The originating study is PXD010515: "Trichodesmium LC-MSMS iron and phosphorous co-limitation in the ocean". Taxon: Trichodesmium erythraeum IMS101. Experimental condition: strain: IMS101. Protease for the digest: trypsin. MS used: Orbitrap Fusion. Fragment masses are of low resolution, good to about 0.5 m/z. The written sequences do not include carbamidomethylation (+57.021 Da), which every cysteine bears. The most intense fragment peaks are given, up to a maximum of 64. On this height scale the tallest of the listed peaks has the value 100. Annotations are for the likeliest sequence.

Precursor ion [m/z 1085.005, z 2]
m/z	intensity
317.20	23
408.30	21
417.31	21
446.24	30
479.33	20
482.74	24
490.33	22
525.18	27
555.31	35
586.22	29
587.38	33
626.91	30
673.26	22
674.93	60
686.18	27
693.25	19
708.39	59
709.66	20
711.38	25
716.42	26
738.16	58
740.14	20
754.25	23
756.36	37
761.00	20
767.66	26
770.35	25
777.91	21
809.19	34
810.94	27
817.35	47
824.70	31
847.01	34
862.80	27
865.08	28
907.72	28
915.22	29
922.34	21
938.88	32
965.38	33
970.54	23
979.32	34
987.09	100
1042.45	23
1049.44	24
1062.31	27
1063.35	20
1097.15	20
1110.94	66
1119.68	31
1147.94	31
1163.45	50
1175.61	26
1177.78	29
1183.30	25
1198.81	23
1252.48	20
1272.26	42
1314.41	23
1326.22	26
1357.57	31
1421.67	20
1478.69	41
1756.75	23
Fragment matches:
* 708.39 = y5
* 1421.67 = y12
* 711.38 = y12^2
* 1478.69 = y13
* 740.14 = y13^2
* 673.26 = b7-H2O
Peptide candidates:
- FSGAQAEGCSPVAQAFKEER, 0.90
Modifications: only the fixed ones; Elemental formula: C92H141N27O32S; Calculated monoisotopic mass: 2167.9957 Da; Share of listed intensity explained: 9%; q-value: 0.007; Source protein: Threonine synthase (Tery_4348, Q10WN4); Protein positions: 280-299